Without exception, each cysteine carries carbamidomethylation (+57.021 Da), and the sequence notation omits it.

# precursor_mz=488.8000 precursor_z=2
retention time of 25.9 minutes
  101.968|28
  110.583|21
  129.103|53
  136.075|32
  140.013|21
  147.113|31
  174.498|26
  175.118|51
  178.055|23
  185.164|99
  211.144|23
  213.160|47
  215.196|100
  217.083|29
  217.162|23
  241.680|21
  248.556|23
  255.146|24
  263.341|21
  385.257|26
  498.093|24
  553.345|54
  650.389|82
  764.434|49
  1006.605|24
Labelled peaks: 185.164 a2, 650.389 y6, 553.345 y5, 175.118 y1, 764.434 y7, 213.160 b2, 385.257 y3, 211.144 int. PL
Peptide: IVNPPAPLR 99%
Modified residues: none | Elemental formula: C45H77N13O11 | Matched intensity: 45% | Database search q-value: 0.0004 | Observed mass: 975.585 Da | Order not shown by the fragments: I1-V2, P5-A6, P7-L8

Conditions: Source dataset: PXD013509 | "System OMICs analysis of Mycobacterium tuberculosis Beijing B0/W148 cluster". Taxonomy: Mycobacterium tuberculosis. Cells grown statically in Middlebrook 7H9 with OADC, bead-beating lysis, SDS/DTT, 1D SDS-PAGE, in-gel trypsin digestion (fractionated or total load), C18 cleanup; nano-LC C18 with Q Exactive HF, data-dependent top-25 HCD. Sample conditions: material: cells; medium: Middlebrook 7H9 with OADC; extract: whole-cell lysate, in-gel trypsin digest. The protease used was trypsin.